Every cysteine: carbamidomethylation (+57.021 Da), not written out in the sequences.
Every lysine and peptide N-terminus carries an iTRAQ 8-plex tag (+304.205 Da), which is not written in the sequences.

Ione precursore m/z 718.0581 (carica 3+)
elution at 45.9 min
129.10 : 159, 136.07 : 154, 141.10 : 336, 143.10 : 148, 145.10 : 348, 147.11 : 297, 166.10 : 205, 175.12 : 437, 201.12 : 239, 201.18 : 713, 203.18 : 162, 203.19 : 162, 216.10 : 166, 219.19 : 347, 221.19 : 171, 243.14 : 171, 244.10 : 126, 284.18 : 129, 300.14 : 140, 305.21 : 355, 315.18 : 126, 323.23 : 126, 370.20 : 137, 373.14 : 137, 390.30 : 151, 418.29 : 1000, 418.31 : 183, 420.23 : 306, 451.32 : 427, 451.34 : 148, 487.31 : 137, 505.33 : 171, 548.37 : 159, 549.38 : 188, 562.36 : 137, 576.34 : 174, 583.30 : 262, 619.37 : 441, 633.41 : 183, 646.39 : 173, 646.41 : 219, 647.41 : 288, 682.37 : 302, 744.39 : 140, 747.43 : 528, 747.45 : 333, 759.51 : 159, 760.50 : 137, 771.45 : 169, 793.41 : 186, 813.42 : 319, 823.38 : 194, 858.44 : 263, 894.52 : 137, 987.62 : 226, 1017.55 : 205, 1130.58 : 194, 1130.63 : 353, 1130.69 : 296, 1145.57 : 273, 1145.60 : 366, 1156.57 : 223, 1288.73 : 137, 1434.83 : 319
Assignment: ISQNFLSSINEEITPR 0.90
Elemental formula: C87[13C]7H154N25[15N]O31
Theoretical neutral mass: 2151.1479 Da
Intensity explained: 20%
Bonds covered: 7 of 15
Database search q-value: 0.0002
Protein: BCR activator of RhoGEF and GTPase (BCR, A0ABI8AB70)
Location: 691-706
Order taken from the database: Q3-N4, F5-L6, S7-I9, E11-P15
Matched peaks: y1 175.12 | a1 390.30 | b1 418.29 | b2-H2O 487.31 | b2 505.33 | y6 744.39 | b4 747.43 | y7 858.44 | y10 1145.57

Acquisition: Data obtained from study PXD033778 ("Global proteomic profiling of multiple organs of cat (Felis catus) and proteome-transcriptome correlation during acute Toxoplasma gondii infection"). The sample was obtained from Felis catus. Sample conditions: time: 7 days post-infection. Proteins were subjected to digestion with trypsin. Analysis was carried out on TripleTOF 5600.